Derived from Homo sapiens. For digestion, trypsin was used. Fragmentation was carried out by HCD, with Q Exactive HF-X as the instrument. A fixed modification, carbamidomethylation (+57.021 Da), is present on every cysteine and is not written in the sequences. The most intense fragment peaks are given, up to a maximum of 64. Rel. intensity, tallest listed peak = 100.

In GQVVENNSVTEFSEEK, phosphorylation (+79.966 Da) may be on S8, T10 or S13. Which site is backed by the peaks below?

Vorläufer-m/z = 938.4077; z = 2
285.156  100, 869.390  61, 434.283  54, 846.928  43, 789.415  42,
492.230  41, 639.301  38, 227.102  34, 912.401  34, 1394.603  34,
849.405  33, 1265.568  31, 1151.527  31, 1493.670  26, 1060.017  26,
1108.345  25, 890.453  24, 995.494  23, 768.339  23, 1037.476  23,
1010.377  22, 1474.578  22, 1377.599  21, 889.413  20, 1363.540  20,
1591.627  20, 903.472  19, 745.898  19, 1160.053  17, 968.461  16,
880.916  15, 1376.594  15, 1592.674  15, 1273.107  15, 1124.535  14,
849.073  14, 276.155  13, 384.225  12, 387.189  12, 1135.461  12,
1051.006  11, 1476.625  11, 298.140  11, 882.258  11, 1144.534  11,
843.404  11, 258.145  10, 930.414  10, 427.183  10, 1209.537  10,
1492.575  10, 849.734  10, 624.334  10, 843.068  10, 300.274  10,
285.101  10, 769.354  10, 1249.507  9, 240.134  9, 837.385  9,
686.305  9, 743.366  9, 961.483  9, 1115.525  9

Assigned site S8: GQVVENNS[Phospho]VTEFSEEK. S8 fits y7 at 869.390 and y8 at 968.461; the alternative, T10, fails to. Take y4 at 492.230, y5 at 639.301 and y7 at 869.390: this evidence fits S8 and not S13.

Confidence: 99%
Annotation:
ion	m/z
y2-H2O	258.145
y2	276.155
b3	285.156
b4	384.225
y3-H2O	387.189
y4	492.230
y5	639.301
y6	768.339
y7	869.390
parent-H3PO4++	889.413
y8	968.461
y9-H3PO4	1037.476
y9	1135.461
y10-H3PO4	1151.527
y10	1249.507
y11-H3PO4	1265.568
y11	1363.540
y12-H3PO4	1394.603
y12-H2O	1474.578
y12	1492.575
y13-H3PO4	1493.670
y13	1591.627